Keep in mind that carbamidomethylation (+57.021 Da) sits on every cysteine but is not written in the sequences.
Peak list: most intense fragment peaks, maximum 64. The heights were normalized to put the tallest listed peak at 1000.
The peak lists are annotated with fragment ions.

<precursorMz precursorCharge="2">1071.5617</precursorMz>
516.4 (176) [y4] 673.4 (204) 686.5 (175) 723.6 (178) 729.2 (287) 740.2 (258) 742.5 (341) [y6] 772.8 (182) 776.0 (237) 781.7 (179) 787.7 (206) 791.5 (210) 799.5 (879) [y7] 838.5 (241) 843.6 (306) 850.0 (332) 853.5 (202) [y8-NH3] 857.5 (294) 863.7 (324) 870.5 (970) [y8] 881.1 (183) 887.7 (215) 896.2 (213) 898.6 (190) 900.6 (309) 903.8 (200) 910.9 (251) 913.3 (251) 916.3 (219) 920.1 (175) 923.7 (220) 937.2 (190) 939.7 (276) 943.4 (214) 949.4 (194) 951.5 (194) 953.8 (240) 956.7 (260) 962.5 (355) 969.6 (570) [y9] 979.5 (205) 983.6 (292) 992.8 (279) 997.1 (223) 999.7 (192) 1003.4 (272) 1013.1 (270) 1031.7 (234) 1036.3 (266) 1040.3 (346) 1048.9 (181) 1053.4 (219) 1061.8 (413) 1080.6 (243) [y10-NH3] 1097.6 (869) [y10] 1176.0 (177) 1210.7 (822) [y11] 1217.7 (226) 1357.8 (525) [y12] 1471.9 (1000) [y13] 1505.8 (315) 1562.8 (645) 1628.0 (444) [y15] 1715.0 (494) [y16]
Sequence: GIAGESGVNFIQVAGPELLDR, probability 99%
Theoretical neutral mass: 2141.1117 Da
Matched intensity: 37%
Cleavages seen: 11 of 20
Measured neutral mass: 2141.109 Da

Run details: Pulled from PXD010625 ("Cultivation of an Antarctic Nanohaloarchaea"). Recorded for this sample: run type: fraction series; organism: Candidatus Nanohaloarchaeum antarcticus with Halorubrum lacusprofundi (enrichment co-culture); material: cells (whole cell protein extract); extract: SDS-PAGE gel slice, in-gel trypsin digest; fraction: gel slice 95-175 kDa. Proteins were digested with trypsin. Acquisition was done on Orbitrap Fusion Lumos. Fragments were measured at unit resolution, so match them within 0.5 m/z.